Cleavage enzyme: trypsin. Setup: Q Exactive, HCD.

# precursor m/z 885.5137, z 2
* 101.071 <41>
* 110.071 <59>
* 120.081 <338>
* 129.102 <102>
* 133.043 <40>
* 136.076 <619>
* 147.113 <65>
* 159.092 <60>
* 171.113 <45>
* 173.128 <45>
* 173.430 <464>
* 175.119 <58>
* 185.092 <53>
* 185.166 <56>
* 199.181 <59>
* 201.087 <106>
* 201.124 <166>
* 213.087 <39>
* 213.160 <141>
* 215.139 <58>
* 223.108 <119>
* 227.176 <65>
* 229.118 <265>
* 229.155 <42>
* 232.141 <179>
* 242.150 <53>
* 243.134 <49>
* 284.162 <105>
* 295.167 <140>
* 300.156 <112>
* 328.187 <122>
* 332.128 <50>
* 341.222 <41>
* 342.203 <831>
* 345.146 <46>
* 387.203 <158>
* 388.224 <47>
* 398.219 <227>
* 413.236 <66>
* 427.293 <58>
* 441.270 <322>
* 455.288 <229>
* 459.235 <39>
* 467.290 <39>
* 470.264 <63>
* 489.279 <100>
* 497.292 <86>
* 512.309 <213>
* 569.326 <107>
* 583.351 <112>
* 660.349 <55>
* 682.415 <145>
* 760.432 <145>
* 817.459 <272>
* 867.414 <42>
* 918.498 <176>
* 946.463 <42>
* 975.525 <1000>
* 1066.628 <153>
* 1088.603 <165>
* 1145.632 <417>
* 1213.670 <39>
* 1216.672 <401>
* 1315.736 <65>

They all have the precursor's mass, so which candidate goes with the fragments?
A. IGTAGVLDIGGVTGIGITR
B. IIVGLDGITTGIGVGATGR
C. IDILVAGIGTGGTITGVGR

Candidate C: IDILVAGIGTGGTITGVGR. Series b and y, matched ions: 2 for A, 3 for B and 15 for C.

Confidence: 0.99
Annotated peaks:
175.119 → y1
232.141 → y2
489.279 → y5
760.432 → y8
817.459 → y9
918.498 → y10
975.525 → y11
1088.603 → y12
1145.632 → y13
1216.672 → y14
1315.736 → y15
229.118 → b2
342.203 → b3
455.288 → b4
682.415 → b7
201.124 → a2
427.293 → a4
171.113 → int. VA
185.166 → int. LV-CO
199.181 → int. IL-CO
213.160 → int. LV
215.139 → int. TI
227.176 → int. IL
242.150 → int. AGI
341.222 → int. LVAG
441.270 → int. DILV